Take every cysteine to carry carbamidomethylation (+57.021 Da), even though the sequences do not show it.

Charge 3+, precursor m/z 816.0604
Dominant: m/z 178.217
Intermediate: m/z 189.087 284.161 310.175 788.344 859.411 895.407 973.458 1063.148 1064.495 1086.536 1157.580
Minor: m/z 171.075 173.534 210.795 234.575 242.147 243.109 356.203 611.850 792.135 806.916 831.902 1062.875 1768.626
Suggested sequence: STIQNLESSSNQALNCK[GG]FYK (90%)
Molecular formula: C103H164N30O37S | Monoisotopic mass: 2445.1594 Da | Mass error: -0.0 ppm | Share of listed intensity explained: 47% | Backbone bonds with an ion: 7 of 19 | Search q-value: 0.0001 | Source protein: Intron Large complex component GCFC2 (GCFC2, P16383) | Species: Homo sapiens | Measured neutral mass: 2445.159 Da | Residues whose order the peaks leave open: S1-T2, I3-L6, E7-Q12, C16-F18, Y19-K20
Peak labels: 310.175 [y2] | 859.411 [y5] | 973.458 [y6] | 1086.536 [y7] | 1157.580 [y8] | 895.407 [y14^2] | 189.087 [b2] | 1064.495 [y17-17^2] | 171.075 [b2-18] | 284.161 [b3-18] | 242.147 [IQ internal] | 243.109 [QN internal]

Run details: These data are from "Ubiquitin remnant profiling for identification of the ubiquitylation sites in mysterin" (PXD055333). The sample was obtained from Homo sapiens. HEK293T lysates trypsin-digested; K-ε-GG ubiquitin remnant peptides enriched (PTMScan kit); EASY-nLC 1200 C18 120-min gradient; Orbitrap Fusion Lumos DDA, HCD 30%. The sample: strain: HEK293T; material: cells; genotype: mysterin wild type overexpression; extract: K-ε-GG ubiquitin remnant peptide enrichment. The enzyme used for digestion was trypsin. MS instrument: Orbitrap Fusion Lumos | fragmentation: HCD.